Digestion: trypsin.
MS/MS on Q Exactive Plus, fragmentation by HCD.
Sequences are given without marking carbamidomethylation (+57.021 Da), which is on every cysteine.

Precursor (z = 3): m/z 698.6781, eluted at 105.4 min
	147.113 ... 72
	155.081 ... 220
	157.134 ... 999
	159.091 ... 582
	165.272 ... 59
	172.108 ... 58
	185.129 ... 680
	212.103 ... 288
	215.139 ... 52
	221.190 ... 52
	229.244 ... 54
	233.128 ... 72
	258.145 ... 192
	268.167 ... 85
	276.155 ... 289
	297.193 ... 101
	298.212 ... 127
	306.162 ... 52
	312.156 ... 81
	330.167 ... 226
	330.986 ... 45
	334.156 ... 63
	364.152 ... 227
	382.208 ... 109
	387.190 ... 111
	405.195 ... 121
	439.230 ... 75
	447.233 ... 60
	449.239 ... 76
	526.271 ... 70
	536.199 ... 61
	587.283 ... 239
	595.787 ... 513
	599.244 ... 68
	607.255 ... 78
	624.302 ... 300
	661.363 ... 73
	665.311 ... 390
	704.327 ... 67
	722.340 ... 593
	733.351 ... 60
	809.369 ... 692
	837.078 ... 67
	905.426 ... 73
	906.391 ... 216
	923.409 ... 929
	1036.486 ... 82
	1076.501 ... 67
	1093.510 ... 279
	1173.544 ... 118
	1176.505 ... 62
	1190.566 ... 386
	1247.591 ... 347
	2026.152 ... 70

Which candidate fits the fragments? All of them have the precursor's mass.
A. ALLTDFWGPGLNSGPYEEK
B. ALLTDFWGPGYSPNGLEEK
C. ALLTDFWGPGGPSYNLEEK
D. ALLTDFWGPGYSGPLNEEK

Answer: A
Matching the b and y ions to the spectrum gives 16 for A, 12 for B, 12 for C and 12 for D.

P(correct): 0.99
Marked peaks:
157.134	a2
923.409	y8
809.369	y7
185.129	b2
722.340	y6
159.091	immonium W
595.787	y11++
665.311	y5
1190.566	y11
1247.591	y12
624.302	y12++
276.155	y2
212.103	internal GPG
1093.510	y10
587.283	y11-NH3++
364.152	internal TDF
330.167	internal LTD
155.081	internal GP
906.391	y8-NH3
258.145	y2-H2O
298.212	b3
405.195	y3
1173.544	y11-NH3
387.190	y3-H2O
382.208	internal PGLN
268.167	internal PGL
1036.486	y9
312.156	internal LTD-H2O
661.363	b6
147.113	y1
1076.501	y10-NH3
704.327	y6-H2O
334.156	internal FW
306.162	internal FW-CO
215.139	internal LT